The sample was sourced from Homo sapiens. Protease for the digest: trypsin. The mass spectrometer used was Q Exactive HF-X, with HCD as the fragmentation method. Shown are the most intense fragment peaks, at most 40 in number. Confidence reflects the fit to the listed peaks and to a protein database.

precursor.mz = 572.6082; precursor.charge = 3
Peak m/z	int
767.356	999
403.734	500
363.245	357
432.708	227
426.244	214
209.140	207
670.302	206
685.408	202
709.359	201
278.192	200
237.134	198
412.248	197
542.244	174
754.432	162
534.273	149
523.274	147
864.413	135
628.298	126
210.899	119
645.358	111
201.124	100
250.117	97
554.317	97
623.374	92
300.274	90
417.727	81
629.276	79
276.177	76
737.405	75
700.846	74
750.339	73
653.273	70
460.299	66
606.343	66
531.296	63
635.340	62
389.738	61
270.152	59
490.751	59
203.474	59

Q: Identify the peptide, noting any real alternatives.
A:
1. SIR(+6)PPQS(ph)PPQNC(cam)SR(+6): 0.99

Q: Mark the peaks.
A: 542.244 is y4; 670.302 is y5; 767.356 is y6; 864.413 is y7; 432.708 is y7++; 201.124 is b2; 363.245 is b3; 460.299 is b4; 685.408 is b6; 653.273 is y5-NH3; 628.298 is y11-H3PO4++; 709.359 is y12-H3PO4++; 754.432 is b7-H3PO4; 426.244 is b8-H3PO4++

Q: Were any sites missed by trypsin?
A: None were missed.

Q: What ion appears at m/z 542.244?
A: Peak m/z 542.244 -> y4: the last 4 residues (NCSR), charge 1+.

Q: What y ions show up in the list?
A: y4, y5, y6 and y7.

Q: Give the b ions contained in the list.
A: b2, b3, b4 and b6.